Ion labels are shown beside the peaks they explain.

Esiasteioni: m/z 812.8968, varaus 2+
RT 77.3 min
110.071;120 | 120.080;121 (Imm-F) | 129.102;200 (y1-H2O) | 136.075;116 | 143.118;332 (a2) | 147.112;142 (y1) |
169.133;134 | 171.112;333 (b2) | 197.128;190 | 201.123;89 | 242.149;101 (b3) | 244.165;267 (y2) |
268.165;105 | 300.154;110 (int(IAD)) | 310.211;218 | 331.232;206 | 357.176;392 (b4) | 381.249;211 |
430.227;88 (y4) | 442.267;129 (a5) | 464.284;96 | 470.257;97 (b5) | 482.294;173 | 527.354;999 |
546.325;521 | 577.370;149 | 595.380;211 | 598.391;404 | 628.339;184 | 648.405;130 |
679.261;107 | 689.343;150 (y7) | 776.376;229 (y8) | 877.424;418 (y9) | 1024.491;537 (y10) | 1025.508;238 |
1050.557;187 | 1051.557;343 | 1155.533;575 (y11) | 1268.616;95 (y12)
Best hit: GIADIMFTSGTTGEPK - 0.99
Modified residues: none | Formula: C70H113N17O25S | Theoretical neutral mass: 1623.7814 Da | Precursor error: -1.5 ppm | Protein match: RfbL protein (VC_0249, H9L4Q1) | Protein's organism: Vibrio cholerae

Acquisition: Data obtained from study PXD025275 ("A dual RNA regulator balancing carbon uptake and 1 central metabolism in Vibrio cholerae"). The origin of the sample is Vibrio cholerae O1 biovar El Tor str. N16961. Conditions of this sample: material: cell lysate immunoprecipitate; genotype: wild type with SPA-tagged vcdP over-expression plasmid; treatment: anti-FLAG pull-down; medium: LB; time: mid-log phase. Cleavage enzyme: trypsin. Note that the data were acquired on Q Exactive Plus with HCD fragmentation.